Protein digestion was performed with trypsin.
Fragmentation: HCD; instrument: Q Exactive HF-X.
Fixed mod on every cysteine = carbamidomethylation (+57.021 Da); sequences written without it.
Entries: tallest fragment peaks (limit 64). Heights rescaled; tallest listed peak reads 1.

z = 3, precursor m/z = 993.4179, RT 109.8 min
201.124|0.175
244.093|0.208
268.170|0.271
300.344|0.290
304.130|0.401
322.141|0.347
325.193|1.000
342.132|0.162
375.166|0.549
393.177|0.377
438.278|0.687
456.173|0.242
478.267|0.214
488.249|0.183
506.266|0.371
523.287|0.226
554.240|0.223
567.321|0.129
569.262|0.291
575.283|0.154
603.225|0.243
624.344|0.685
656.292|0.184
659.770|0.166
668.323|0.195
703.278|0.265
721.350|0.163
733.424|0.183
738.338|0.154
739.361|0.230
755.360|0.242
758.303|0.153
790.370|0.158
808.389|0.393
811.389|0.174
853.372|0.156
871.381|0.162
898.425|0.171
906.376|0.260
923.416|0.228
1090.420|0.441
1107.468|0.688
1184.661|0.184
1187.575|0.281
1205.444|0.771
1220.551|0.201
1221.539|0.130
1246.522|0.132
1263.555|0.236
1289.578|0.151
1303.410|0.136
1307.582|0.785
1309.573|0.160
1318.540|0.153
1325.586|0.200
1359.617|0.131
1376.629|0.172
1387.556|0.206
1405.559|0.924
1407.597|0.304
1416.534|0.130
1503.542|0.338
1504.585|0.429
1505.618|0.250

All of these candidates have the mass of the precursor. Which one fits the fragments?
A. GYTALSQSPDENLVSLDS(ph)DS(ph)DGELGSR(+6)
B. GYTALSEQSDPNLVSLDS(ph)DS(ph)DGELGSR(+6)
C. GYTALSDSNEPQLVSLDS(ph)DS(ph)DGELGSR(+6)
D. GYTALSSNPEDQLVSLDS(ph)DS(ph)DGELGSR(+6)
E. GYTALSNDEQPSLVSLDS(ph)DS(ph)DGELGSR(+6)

Candidate A: GYTALSQSPDENLVSLDS(ph)DS(ph)DGELGSR(+6). Matches among the b and y ions: 16 for A, 14 for B, 14 for C, 14 for D and 14 for E.

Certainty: high, 99%
Peak labels: 201.124 -> int. LS; 244.093 -> int. EN; 268.170 -> y2; 304.130 -> b3-H2O; 322.141 -> b3; 325.193 -> y3; 342.132 -> int. PDE; 375.166 -> b4-H2O; 393.177 -> b4; 438.278 -> y4; 456.173 -> int. PDEN; 478.267 -> a5; 488.249 -> b5-H2O; 506.266 -> b5; 567.321 -> y5; 569.262 -> int. PDENL; 575.283 -> b6-H2O; 603.225 -> y11-H3PO4^2+; 624.344 -> y6; 659.770 -> y12-H3PO4^2+; 668.323 -> int. PDENLV; 703.278 -> y13-H3PO4^2+; 721.350 -> b7; 739.361 -> y7; 790.370 -> b8-H2O; 808.389 -> b8; 906.376 -> y8; 923.416 -> y9-H3PO4; 1090.420 -> y10-H3PO4; 1205.444 -> y11-H3PO4; 1246.522 -> b12-NH3; 1263.555 -> b12; 1303.410 -> y11; 1318.540 -> y12-H3PO4; 1359.617 -> b13-NH3; 1376.629 -> b13; 1405.559 -> y13-H3PO4; 1503.542 -> y13